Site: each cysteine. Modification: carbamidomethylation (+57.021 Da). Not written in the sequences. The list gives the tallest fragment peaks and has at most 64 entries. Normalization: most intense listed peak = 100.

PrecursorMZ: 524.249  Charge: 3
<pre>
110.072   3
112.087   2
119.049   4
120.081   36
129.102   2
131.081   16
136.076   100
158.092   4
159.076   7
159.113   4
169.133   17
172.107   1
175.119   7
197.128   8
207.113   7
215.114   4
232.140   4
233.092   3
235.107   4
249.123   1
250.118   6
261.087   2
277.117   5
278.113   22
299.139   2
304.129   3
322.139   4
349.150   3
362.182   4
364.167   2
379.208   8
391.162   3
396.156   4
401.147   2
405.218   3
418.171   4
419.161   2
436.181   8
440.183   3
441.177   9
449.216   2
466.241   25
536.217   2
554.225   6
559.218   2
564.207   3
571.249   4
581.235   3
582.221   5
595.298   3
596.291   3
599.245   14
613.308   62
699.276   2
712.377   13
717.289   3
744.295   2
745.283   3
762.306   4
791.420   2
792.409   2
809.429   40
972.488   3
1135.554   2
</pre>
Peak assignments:
  112.087 Imm-R-NH3
  120.081 Imm-F
  131.081 a2
  136.076 Imm-Y
  158.092 y1-NH3
  159.076 b2
  169.133 internal PV-CO
  175.119 y1
  197.128 internal PV
  207.113 internal AY-CO
  215.114 y2-NH3
  232.140 y2
  235.107 internal AY
  250.118 internal YN-CO
  278.113 internal YN
  304.129 b3-H2O
  322.139 b3
  349.150 internal AYN
  362.182 y3-NH3
  379.208 y3
  405.218 y7 2+
  418.171 b4-H2O
  436.181 b4
  441.177 internal YNY
  449.216 y4-NH3
  466.241 y4
  571.249 a5
  581.235 b5-H2O
  582.221 b5-NH3
  595.298 y5-H2O
  599.245 b5
  613.308 y5
  712.377 y6
  744.295 b6-H2O
  745.283 b6-NH3
  762.306 b6
  791.420 y7-H2O
  792.409 y7-NH3
  809.429 y7
  972.488 y8
  1135.554 y9
Peptide candidates: {"SAYNYYPVFSFGR": "very strong, 99%"}
Formula: C76H99N17O20 | Monoisotopic mass: 1569.7252 Da | Matched intensity: 88% | Neutral mass: 1569.725 Da | Residues whose order the peaks leave open: S1-A2

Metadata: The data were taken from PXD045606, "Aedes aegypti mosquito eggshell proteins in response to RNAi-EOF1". Organism(s): Aedes aegypti aegypti. Aedes aegypti females were injected with dsRNA against eggshell organizing factor 1 (EOF1) or a firefly luciferase control, then blood fed. Eggshells from mature follicles were isolated and their proteins compared by proteomics to find proteins changed by EOF1 knockdown. Sample details: material: eggshell from mature ovarian follicles; extract: 6 M guanidine hydrochloride extraction, gel band; time: 4 days after blood meal. Cleavage enzyme: trypsin. Instrument of acquisition: Q Exactive Plus.